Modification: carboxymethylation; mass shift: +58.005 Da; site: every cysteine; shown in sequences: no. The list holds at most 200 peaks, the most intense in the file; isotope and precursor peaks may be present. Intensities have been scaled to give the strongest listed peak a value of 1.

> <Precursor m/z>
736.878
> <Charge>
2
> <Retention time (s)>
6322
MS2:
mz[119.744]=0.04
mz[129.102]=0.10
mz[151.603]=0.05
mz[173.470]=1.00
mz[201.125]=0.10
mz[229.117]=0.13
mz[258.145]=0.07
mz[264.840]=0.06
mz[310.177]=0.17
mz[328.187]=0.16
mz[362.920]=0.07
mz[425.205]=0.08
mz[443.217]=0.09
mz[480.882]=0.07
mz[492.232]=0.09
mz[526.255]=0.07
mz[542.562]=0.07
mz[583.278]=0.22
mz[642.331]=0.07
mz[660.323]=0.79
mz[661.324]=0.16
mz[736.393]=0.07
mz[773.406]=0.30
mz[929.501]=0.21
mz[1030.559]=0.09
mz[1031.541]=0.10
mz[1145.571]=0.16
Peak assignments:
- 129.102: y1-H2O
- 201.125: a2
- 229.117: b2
- 258.145: y2-H2O
- 310.177: b3-H2O
- 328.187: b3
- 425.205: b4-H2O
- 443.217: b4
- 492.232: y4
- 526.255: b5-H2O
- 583.278: b6-H2O
- 660.323: y6
- 661.324: y6 isotope
- 773.406: y7
- 929.501: y9
- 1030.559: y10
- 1145.571: y11
Possible sequences:
1. [Formyl]-VTVDTGVIPASEEK (85%)
2. something unlisted (15%)
Elemental formula: C63H105N15O25
Calculated monoisotopic mass: 1471.7406 Da
Intensity explained: 65%
Cleavages seen: 7 of 13
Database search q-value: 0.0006
Protein: Eukaryotic translation initiation factor 5B (EIF5B, O60841)
Residues: 285-298
Species: Homo sapiens

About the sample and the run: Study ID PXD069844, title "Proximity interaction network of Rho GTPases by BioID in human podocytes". Derived from Homo sapiens. Sample details: material: immortalized podocytes, streptavidin pulldown. The protease here was trypsin. The mass spectrometer was Orbitrap Fusion.